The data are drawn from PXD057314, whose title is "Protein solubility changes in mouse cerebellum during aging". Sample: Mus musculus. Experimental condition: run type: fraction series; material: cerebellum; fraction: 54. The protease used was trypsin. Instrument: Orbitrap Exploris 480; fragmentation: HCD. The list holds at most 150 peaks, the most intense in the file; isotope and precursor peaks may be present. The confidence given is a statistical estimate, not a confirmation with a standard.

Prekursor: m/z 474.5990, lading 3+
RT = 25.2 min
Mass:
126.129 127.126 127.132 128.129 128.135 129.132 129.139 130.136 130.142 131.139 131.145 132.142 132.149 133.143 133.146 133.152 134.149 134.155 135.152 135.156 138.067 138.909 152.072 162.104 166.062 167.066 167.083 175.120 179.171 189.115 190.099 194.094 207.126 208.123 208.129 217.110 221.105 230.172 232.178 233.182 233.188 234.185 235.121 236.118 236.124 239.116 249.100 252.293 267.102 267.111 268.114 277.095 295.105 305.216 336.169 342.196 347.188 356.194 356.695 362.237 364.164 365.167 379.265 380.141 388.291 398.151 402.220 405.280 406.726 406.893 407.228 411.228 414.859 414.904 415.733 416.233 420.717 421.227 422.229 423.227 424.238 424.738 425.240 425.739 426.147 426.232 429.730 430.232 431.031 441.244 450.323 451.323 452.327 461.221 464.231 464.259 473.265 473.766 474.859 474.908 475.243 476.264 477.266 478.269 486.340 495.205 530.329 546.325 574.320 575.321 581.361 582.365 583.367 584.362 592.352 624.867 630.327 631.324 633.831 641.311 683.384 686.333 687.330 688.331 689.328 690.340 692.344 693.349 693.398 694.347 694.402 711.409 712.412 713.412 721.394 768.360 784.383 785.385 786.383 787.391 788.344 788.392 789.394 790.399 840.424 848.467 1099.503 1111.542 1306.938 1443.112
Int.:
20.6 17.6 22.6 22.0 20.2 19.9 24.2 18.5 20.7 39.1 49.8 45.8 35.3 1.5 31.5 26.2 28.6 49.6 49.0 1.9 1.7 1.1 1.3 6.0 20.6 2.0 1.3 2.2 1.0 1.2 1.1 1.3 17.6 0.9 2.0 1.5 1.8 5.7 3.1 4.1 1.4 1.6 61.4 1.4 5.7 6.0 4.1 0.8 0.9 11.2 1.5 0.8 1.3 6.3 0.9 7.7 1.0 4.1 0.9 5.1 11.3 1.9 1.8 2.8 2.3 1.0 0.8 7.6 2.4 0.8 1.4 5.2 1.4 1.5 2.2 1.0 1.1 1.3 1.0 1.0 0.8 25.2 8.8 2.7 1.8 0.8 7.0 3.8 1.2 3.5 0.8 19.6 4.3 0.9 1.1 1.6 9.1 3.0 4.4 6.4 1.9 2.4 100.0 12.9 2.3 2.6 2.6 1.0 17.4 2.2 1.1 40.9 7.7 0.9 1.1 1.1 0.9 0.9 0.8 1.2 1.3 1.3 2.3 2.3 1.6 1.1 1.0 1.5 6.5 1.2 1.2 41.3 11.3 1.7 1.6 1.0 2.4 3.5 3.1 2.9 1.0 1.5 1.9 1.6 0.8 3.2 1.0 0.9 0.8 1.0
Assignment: (tmtpro)-GDPHEMK(tmtpro)
Assignment confidence: 99%
Alternatives: -
PTMs: a TMTpro tag on the N-terminus and a TMTpro tag on K7
Chemical formula: C49[13C]14H102N12[15N]4O18S
Calculated monoisotopic mass: 1420.7630 Da
Precursor mass error: +8.6 ppm
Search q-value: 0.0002
Protein's organism: Mus musculus
Measured neutral mass: 1420.775 Da
Stretches of unproven order: none
Peak annotations: reporter ion 126.129, reporter ion 127.126, reporter ion 127.132, reporter ion 128.129, reporter ion 128.135, reporter ion 129.132, reporter ion 129.139, reporter ion 130.136, reporter ion 130.142, reporter ion 131.139, reporter ion 131.145, reporter ion 132.142, reporter ion 132.149, reporter ion 133.143, reporter ion 133.146, reporter ion 133.152, reporter ion 134.149, reporter ion 134.155, reporter ion 135.152, reporter ion 135.156, PH-CO internal 207.126, PH-CO internal M+1 208.129, PH internal 235.121, PH internal M+1 236.124, HE-CO internal 239.116, HE-H2O internal 249.100, HE internal 267.111, HE internal M+1 268.114, tag ion 305.216, b4-H2O²⁺ 347.188, b4²⁺ 356.194, b4²⁺ M+1 356.695, b1 362.237, PHE internal 364.164, PHE internal M+1 365.167, HEM-H2O internal 380.141, HEM internal 398.151, y4-H2O²⁺ 415.733, y4-H2O²⁺ M+1 416.233, b5²⁺ 420.717, y4²⁺ 424.738, y4²⁺ M+1 425.240, y4²⁺ M+2 425.739, y1 451.323, y1 M+1 452.327, y5-H2O²⁺ 464.259, b2 477.266, b2 M+1 478.269, PHEM internal 495.205, a3 546.325, b3 574.320, b3 M+1 575.321, y2 582.365, y2 M+1 583.367, y3-H2O 693.398, y3-H2O M+1 694.402, y3 711.409, y3 M+1 712.412, y3 M+2 713.412, b5 840.424, y4 848.467